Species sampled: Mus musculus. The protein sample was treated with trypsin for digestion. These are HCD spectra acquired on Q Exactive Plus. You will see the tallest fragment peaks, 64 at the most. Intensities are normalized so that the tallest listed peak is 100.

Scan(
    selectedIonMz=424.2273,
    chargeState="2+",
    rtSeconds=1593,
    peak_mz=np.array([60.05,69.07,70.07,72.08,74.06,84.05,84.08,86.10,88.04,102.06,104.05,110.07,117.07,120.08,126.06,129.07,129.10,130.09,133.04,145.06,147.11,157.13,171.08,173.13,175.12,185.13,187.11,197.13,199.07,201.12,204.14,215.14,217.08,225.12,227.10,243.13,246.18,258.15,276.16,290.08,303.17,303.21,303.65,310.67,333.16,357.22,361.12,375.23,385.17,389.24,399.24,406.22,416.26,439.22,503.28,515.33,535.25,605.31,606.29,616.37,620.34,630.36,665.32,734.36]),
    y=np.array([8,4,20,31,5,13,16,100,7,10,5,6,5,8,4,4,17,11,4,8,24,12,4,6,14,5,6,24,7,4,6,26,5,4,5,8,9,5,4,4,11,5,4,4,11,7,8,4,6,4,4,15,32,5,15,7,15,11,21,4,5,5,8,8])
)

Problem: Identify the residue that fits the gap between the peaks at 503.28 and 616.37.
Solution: Taking the difference yields 113.09, in agreement with leucine or isoleucine (L/I), residue mass 113.08.

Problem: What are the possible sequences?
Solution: SGSIAEVGK
ID confidence: 0.85
Other contenders: IESELEK (0.10)

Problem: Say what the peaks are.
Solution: 60.05 is a1, 72.08 is imm. V, 84.05 is imm. E-18, 84.08 is imm. K-17, 86.10 is imm. L/I, 102.06 is imm. E, 117.07 is a2, 129.10 is y1-18, 130.09 is y1-17, 145.06 is b2, 147.11 is y1, 187.11 is y2-17, 204.14 is y2, 258.15 is int GSI, 503.28 is y5, 616.37 is y6

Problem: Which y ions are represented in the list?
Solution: y1, y2, y5 and y6.

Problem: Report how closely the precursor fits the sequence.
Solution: Error in ppm: -5.5 (calculated m/z 424.2296).

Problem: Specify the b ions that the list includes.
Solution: b2.